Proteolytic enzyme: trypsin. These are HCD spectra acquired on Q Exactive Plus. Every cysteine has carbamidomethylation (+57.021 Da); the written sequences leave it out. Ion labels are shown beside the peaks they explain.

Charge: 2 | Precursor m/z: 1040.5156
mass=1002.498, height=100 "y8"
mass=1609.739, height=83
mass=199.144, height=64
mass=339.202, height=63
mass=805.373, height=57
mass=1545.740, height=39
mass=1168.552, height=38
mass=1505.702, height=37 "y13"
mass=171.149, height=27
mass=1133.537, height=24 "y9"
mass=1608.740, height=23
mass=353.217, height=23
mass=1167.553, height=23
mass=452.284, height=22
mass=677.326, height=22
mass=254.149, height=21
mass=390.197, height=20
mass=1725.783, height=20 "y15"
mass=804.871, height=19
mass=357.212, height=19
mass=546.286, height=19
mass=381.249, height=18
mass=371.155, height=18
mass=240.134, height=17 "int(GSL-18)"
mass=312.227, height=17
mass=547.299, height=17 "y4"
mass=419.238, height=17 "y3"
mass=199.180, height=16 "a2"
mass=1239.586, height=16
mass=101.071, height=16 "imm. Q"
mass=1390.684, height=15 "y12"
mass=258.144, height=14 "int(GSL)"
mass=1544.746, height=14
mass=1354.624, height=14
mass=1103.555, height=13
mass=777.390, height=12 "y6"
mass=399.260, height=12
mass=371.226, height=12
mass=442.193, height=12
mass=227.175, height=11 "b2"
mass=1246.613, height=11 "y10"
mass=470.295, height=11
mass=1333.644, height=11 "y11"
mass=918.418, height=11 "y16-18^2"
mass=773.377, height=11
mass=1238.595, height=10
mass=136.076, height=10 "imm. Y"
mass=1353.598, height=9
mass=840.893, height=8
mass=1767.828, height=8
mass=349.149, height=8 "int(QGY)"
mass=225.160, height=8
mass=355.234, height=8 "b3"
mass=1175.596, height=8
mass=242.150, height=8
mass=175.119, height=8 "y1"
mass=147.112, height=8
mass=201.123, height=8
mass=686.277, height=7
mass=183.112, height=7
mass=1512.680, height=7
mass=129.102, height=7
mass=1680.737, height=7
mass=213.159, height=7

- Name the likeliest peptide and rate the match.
  ILQGYN[Deamidated]GSLMPQTEQPFR, confident

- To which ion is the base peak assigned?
  m/z 1002.498 is labelled y8, which refers to the last 8 residues (PQTEQPFR), charge 1+.

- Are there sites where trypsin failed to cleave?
  It has none.

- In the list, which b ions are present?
  b2 and b3.